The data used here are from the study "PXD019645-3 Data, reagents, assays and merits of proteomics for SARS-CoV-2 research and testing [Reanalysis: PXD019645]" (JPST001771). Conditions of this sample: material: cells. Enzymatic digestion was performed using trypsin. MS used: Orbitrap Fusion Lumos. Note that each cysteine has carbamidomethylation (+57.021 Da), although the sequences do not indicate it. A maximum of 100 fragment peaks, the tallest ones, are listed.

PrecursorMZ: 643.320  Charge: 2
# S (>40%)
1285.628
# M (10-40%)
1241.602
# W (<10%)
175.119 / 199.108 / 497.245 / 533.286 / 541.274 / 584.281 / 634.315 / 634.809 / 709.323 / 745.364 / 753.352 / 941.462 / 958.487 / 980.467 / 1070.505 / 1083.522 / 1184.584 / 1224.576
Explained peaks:
| m/z | ion |
|---|---|
| 175.119 | y1+ |
| 533.286 | y4+ |
| 745.364 | y6+ |
| 958.487 | y8+ |
| 1184.584 | y10+ |
| 199.108 | b2+ |
| 541.274 | b5+ |
| 753.352 | b7+ |
| 941.462 | y8-NH3+ |
| 1070.505 | y9-NH3+ |
| 584.281 | y10-NH3++ |
| 634.315 | prec-H2O++ |
| 634.809 | prec-NH3++ |
| 1285.628 | prec+ |
Candidate: TPEGRPDVQMR
Probability correct: 99%
Modifications: none; Intensity explained: 76%; Bond coverage: 6 of 10; Precursor neutral mass: 1284.625 Da